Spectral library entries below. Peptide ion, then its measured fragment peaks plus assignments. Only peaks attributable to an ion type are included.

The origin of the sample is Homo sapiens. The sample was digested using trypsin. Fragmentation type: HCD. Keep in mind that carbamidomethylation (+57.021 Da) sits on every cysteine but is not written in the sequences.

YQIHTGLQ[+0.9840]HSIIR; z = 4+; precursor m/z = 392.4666
110.072 49 imm H
136.076 100 imm Y
173.129 4 int(SI-CO)
175.120 14 y1
201.124 3 int(SI)
239.115 5 int(HT)
251.151 6 int(IH)
271.177 4 y2-NH3
288.204 10 y2
292.130 6 b2
304.188 6 y5-H2O(2+)
313.194 14 y5(2+)
368.710 6 y6-H2O(2+)
388.216 12 y10(3+)
401.288 14 y3
434.257 3 y7(2+)
462.769 12 y8(2+)
488.321 46 y4
504.289 7 y9-H2O(2+)
513.293 16 y9(2+)
572.817 11 y10-H2O(2+)
581.823 6 y10(2+)
607.370 3 y5-H2O
625.381 15 y5
754.424 7 y6
924.530 4 y8
1025.574 3 y9
Confidence: very high

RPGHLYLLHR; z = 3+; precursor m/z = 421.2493
110.072 26 imm H
112.088 2 imm R-NH3
136.076 37 imm Y
156.593 2 y2(2+)
157.109 2 y1-H2O
158.093 3 y1-NH3
175.119 27 y1
224.625 21 b4(2+)
249.161 11 int(LY-CO)
251.150 5 int(HL)
254.161 2 b2
269.676 2 y4(2+)
277.157 4 int(LY)
281.167 14 b5(2+)
294.167 3 y2-H2O
295.151 6 y2-NH3
311.183 15 b3
312.179 18 y2
351.209 3 y5(2+)
362.698 13 b6(2+)
364.235 1 int(LLH)
407.750 3 y6(2+)
408.238 4 y3-NH3
415.575 2 parent-NH3(3+)
419.242 4 b7(2+)
425.263 41 y3
430.231 1 b4-H2O
431.217 5 b4-NH3
448.242 100 b4
476.283 1 y7(2+)
521.323 3 y4-NH3
533.332 11 a5
538.348 56 y4
553.317 3 y9(2+)
561.327 27 b5
684.387 4 y5-NH3
696.395 4 a6
701.410 52 y5
724.392 10 b6
809.481 1 a7
814.493 9 y6
837.475 4 b7
950.554 3 b8
Confidence: very high